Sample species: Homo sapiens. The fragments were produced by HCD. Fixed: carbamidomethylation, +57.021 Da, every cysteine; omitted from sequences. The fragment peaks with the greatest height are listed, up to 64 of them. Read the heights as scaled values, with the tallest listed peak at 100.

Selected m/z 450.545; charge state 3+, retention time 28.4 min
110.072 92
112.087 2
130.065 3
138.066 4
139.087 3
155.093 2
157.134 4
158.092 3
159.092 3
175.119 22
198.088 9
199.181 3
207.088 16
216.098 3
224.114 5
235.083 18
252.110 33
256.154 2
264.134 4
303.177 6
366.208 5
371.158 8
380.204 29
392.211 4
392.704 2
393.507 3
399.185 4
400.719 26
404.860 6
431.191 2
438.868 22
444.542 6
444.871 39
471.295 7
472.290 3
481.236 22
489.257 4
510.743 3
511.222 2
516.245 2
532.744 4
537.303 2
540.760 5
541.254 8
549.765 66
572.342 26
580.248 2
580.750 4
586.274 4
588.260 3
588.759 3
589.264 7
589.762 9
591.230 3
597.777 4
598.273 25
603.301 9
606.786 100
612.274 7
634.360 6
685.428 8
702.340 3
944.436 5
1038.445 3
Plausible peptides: {"HNHSDRNWQR": "99%"}
Formula: C55H80N24O17; Calculated monoisotopic mass: 1348.6133 Da; Source protein: Voltage-dependent L-type calcium channel subunit beta-3 (CACNB3, P54284); Location: 466-475; Stretches of unproven order: S4-D5
Explained peaks: 175.12 = y1, 303.18 = y2, 489.26 = y3, 603.30 = y4, 380.20 = y5^2+, 481.24 = y7^2+, 549.77 = y8^2+, 606.79 = y9^2+, 404.86 = y9^3+, 252.11 = b2, 591.23 = b5, 431.19 = b7^2+, 588.26 = b9^2+, 158.09 = y1-17, 586.27 = y4-17, 944.44 = y7-17, 540.76 = y8-18^2+, 541.25 = y8-17^2+, 597.78 = y9-18^2+, 598.27 = y9-17^2+, 235.08 = b2-17, 371.16 = b3-18, 224.11 = a2, 444.54 = parent-18^3+, 444.87 = parent-17^3+, 110.07 = Imm-H, 112.09 = Imm-R-17, 159.09 = Imm-W, 588.76 = b9^2+ iso1